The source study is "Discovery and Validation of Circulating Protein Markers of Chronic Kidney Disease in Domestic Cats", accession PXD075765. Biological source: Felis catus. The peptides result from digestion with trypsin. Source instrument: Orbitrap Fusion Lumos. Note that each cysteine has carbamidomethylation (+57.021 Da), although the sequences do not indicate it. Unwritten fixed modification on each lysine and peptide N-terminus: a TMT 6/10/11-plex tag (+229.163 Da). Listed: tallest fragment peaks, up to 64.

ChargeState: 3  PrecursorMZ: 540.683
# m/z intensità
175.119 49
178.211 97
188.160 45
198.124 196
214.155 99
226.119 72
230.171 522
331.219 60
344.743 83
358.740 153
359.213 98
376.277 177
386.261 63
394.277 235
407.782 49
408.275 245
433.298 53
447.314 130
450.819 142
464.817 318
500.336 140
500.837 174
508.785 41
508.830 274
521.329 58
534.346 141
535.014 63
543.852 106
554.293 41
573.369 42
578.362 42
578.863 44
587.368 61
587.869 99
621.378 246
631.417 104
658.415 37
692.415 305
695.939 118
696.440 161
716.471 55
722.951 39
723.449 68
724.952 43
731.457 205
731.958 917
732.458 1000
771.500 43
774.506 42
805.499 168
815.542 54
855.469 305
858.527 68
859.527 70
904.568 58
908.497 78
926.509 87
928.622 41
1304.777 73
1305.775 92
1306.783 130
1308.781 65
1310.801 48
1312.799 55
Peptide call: EKVLASSAK 0.99
Share of listed intensity explained: 38%; Cleavages seen: 8 of 8; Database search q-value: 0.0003; Protein match: Albumin (ALB, P49064); Position in protein: 211-219; Organism: Felis catus; Observed mass: 1619.027 Da; Residues whose order the peaks leave open: none
Peak assignments:
m/z 376.277: y1
m/z 447.314: y2
m/z 534.346: y3
m/z 621.378: y4
m/z 692.415: y5
m/z 805.499: y6
m/z 904.568: y7
m/z 631.417: y8++
m/z 359.213: b1
m/z 716.471: b2
m/z 358.740: b2++
m/z 815.542: b3
m/z 408.275: b3++
m/z 928.622: b4
m/z 464.817: b4++
m/z 500.336: b5++
m/z 543.852: b6++
m/z 587.368: b7++
m/z 578.362: b7-H2O++
m/z 331.219: a1
m/z 230.171: tag ion
m/z 500.837: b5++ iso1
m/z 578.863: b7-H2O++ iso1